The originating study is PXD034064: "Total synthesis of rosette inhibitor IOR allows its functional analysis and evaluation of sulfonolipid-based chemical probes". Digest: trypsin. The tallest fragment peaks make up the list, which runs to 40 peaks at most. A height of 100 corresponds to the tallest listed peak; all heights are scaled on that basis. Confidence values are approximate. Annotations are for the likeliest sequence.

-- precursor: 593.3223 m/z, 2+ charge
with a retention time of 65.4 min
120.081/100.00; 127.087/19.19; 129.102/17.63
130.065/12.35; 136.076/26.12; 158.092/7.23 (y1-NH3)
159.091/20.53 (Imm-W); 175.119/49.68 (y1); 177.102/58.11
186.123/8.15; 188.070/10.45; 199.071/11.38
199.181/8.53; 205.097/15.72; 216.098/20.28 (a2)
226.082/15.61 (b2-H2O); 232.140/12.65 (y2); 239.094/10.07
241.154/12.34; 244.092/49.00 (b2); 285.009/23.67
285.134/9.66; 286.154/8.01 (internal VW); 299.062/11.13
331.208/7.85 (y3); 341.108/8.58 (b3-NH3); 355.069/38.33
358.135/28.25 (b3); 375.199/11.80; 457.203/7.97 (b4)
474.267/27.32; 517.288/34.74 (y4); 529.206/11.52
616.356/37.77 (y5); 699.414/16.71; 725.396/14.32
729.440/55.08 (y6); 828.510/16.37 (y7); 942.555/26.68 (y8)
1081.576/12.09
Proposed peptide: NENVLVWVGR, 99%
Modifications: none | Formula: C53H84N16O15 | Explained intensity: 46% | Backbone bonds with an ion: 8 of 9 | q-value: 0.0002 | Protein: Branched-chain-amino-acid aminotransferase-like protein 2 (PTSG_01694, F2TYP0) | Residues: 1202-1211 | Observed mass: 1184.630 Da